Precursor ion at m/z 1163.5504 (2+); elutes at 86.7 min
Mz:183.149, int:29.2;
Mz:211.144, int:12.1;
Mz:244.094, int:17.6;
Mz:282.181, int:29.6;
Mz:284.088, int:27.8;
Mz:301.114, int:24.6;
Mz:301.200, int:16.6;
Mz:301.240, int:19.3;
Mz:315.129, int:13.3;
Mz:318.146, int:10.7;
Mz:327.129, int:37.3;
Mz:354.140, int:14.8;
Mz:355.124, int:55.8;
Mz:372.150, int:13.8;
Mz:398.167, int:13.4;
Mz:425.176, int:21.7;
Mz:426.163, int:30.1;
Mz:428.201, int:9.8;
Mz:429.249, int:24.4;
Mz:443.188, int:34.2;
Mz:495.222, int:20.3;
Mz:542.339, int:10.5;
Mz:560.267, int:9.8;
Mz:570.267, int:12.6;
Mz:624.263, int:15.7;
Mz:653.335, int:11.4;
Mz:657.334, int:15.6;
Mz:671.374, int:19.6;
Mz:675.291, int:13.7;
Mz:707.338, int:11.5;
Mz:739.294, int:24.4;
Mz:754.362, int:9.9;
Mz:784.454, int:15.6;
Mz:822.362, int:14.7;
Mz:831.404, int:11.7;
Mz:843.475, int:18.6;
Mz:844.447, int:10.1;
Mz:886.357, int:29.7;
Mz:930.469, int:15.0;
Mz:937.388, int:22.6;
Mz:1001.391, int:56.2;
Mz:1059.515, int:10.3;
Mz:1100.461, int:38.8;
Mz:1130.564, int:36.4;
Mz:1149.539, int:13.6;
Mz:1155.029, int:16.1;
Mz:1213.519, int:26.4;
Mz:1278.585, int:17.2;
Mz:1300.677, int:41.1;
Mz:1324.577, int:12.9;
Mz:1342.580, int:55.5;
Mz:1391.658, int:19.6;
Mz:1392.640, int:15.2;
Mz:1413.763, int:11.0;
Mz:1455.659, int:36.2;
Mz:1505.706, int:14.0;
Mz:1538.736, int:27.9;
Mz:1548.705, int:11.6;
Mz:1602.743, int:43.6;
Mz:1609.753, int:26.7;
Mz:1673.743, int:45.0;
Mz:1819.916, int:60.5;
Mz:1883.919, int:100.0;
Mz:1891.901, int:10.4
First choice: QGDAAPIAFIELVDFDENM[Oxidation]SK [99%]
Chemical formula: C102H156N24O36S
Monoisotopic mass: 2325.0835 Da
Precursor error: +1.2 ppm
Matched intensity: 72%
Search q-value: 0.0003
Protein match: Large ribosomal subunit protein bL17 (rplQ, D8E033)
Observed mass: 2325.086 Da
Matched peaks:
495.222  y4
624.263  y5
739.294  y6
886.357  y7
1001.391  y8
1100.461  y9
1213.519  y10
1342.580  y11
1455.659  y12
1602.743  y13
1673.743  y14
1883.919  y16
301.114  b3
372.150  b4
443.188  b5
653.335  b7
560.267  y5-CH4SO
675.291  y6-CH4SO
822.362  y7-CH4SO
937.388  y8-CH4SO
1149.539  y10-CH4SO
1278.585  y11-CH4SO
1324.577  y11-H2O
1538.736  y13-CH4SO
1819.916  y16-CH4SO
284.088  b3-NH3
354.140  b4-H2O
355.124  b4-NH3
425.176  b5-H2O
426.163  b5-NH3
707.338  b8-NH3
1155.029  prec-NH3 2+
183.149  internal-PI-CO
211.144  internal-PI
244.094  internal-EN
282.181  internal-API
315.129  internal-GDAA
429.249  internal-PIAF
671.374  internal-PIAFIE

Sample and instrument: Sampled organism(s): Segatella baroniae B14. Experimental condition: strain: B14; material: cells; medium: M2-B. Proteins were digested with trypsin. Fragmentation by HCD; spectra measured on Q Exactive HF.